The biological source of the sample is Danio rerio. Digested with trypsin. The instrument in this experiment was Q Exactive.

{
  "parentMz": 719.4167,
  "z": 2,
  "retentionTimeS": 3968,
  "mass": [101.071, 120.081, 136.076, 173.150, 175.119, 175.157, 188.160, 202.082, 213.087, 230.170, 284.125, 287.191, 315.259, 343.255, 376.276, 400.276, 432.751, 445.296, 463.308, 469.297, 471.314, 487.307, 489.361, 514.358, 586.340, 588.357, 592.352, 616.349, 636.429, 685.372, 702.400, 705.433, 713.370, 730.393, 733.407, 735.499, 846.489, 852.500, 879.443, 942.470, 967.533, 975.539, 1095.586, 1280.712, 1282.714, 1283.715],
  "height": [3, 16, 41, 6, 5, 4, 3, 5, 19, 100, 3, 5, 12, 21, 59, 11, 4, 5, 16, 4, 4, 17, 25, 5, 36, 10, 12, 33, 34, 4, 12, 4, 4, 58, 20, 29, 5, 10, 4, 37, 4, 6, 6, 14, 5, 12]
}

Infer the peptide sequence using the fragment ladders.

The neutral mass of the precursor (m/z 719.4167, 2+) is 1436.819 Da.

The y ladder begins at 19.018 (water plus a proton) and is read from the C-terminus:
y1 376.276: +357.258 = K(+229.16)
y2 463.308: +87.032 = S
y3 592.352: +129.044 = E
y4 705.433: +113.081 = L/I
y5 852.500: +147.067 = F
y6 967.533: +115.033 = D
y7 1095.586: +128.053 = Q
Final y -> MH+: 342.24 = L/I with the terminal +229.16

b ladder from the N-terminus, baseline proton = 1.007:
b1 343.255: +342.248 = L/I with the terminal +229.16
b2 471.314: +128.059 = Q
b3 586.340: +115.026 = D
b4 733.407: +147.067 = F
b5 846.489: +113.082 = L/I
b6 975.539: +129.050 = E
Step from the final b ion to the whole peptide (MH+ - H2O): 444.28 = perhaps K(+229.16) + S (order unknown)

Assigned peptide (+229.16)-IQDFLESK(+229.16), theoretical mass 1436.828 Da. These steps cannot tell L from I.

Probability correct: 99%
Fragment annotation:
230.170 intact tag
376.276 y(1)
586.340 b(3)
343.255 b(1)
733.407 b(4)
463.308 y(2)
120.081 F immonium
592.352 y(3)
315.259 a(1)
852.500 y(5)
975.539 b(6)
1095.586 y(7)
846.489 b(5)
445.296 y(2)-H2O
705.433 y(4)
471.314 b(2)
967.533 y(6)
101.071 Q immonium